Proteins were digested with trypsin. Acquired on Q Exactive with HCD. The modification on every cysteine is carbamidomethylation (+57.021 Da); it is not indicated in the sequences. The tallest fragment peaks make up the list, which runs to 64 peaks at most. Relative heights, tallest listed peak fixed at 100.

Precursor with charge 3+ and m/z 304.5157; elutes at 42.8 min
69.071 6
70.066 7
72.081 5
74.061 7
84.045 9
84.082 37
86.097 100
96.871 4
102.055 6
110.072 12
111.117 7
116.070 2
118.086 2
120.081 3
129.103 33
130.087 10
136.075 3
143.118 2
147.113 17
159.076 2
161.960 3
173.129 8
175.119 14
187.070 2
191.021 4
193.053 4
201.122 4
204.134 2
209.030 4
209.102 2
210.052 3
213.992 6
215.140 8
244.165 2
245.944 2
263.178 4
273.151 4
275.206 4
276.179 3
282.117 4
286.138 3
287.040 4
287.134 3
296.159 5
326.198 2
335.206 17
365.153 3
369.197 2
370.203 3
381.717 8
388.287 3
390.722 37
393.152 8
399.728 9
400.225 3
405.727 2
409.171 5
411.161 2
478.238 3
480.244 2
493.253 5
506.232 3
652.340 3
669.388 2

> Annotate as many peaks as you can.
y1 = 147.113 | y1(2+) = 74.061 | y2 = 275.206 | y3 = 388.287 | y4(2+) = 263.178 | y6(2+) = 335.206 | y7(2+) = 399.728 | y1-H2O = 129.103 | y1-NH3 = 130.087 | y6-H2O(2+) = 326.198 | y7-H2O(2+) = 390.722 | b5-H2O = 506.232 | a2 = 215.140 | SGH internal = 282.117 | ESGH internal = 411.161 | immonium E-H2O = 84.045 | immonium K-NH3 = 84.082 | immonium L/I = 86.097 | immonium E = 102.055 | immonium H = 110.072

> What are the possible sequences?
* IESGHIKK, 99%

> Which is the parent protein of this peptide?
Eukaryotic peptide chain release factor GTP-binding subunit (SUP35, P05453), residues 509 to 516.